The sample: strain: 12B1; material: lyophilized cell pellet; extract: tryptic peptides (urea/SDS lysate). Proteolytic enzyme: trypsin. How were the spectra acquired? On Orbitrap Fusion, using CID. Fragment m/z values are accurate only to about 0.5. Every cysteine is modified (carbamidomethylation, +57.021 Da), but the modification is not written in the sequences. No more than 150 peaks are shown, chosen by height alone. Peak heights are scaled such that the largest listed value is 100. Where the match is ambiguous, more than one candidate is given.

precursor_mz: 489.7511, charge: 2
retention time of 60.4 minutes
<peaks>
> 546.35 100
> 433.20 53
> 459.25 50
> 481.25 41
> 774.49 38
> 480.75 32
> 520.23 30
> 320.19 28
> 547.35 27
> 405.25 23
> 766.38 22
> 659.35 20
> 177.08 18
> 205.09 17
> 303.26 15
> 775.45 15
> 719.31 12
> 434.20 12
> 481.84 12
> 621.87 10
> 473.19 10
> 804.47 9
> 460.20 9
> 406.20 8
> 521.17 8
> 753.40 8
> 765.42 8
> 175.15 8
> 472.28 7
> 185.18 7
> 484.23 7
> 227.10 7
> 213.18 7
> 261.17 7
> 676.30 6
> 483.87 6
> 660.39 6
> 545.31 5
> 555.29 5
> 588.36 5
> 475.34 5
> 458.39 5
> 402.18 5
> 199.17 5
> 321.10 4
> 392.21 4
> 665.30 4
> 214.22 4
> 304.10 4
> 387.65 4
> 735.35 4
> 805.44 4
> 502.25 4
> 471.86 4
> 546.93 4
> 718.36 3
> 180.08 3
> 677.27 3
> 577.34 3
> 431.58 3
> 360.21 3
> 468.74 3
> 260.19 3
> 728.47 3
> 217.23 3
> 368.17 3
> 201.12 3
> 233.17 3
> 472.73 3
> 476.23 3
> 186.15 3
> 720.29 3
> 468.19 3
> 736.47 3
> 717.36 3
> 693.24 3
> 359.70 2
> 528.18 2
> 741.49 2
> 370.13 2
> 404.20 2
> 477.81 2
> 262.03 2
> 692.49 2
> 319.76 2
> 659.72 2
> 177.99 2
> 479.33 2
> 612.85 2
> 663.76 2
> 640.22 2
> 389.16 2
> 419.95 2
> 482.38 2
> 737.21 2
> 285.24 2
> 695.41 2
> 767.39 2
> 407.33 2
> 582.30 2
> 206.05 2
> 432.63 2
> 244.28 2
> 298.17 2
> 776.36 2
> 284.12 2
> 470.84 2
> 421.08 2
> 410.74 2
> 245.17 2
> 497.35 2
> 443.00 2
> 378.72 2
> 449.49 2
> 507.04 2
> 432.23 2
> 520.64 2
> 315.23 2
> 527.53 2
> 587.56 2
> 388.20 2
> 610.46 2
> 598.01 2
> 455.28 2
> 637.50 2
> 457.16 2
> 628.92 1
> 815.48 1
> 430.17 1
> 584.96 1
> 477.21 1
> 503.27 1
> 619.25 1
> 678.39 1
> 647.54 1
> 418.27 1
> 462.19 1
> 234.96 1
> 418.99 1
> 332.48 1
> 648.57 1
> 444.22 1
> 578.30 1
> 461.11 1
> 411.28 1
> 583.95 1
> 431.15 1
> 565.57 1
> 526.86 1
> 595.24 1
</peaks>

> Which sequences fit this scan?
GFDISGVQR - 99%

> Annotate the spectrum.
  175.15 y1
  177.08 a2
  205.09 b2
  303.26 y2
  320.19 b3
  402.18 y3
  405.25 a4
  433.20 b4
  434.20 b4 isotope
  459.25 y4
  460.20 y4 isotope
  481.25 prec-H2O++
  502.25 b5-H2O
  503.27 b5-H2O isotope
  520.23 b5
  546.35 y5
  577.34 b6
  578.30 b6 isotope
  659.35 y6
  676.30 b7
  677.27 b7 isotope
  774.49 y7
  775.45 y7 isotope
  804.47 b8
  805.44 b8 isotope

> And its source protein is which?
GHMP kinase N-terminal domain-containing protein (AB1Y20_001671, A0AB34KCB5), residues 134 to 142.

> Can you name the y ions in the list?
y1, y2, y3, y4, y5, y6 and y7.

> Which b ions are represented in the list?
b2, b3, b4, b5, b6, b7 and b8.